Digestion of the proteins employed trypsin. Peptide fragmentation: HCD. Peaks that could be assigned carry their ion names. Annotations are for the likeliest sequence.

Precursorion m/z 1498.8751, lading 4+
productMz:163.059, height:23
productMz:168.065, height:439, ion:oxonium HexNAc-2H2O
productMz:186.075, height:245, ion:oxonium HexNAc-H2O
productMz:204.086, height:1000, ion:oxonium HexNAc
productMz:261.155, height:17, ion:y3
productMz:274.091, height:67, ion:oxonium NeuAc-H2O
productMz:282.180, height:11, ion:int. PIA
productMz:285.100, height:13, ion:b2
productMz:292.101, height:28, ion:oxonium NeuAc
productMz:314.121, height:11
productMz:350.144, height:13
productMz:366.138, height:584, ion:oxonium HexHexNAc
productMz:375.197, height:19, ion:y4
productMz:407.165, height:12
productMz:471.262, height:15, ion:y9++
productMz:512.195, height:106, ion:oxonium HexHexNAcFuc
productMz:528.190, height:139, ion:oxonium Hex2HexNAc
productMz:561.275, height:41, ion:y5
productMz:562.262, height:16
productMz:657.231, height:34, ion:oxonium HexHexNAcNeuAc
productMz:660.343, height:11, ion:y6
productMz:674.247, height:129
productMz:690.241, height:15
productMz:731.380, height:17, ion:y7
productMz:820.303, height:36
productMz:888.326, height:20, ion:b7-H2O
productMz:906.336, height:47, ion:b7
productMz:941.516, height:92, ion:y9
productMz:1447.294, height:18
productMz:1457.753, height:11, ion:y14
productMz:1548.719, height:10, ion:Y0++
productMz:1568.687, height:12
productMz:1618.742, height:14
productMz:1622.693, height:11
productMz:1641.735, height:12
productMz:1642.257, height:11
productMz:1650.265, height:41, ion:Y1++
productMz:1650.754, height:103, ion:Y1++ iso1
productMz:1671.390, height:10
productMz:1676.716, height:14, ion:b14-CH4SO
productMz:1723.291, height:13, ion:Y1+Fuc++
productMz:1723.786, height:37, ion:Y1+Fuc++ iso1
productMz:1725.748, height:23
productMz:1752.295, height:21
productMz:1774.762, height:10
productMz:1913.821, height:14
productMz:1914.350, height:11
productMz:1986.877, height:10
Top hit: M[+15.9949]HYDQSQPPYYNVTAMNVPIAVWNGGK, glycosylated (about 2895 Da of glycan, composition uncertain), taking the precursor as the M+1 isotope peak
Match probability: 90%
Observed mass: 5991.471 Da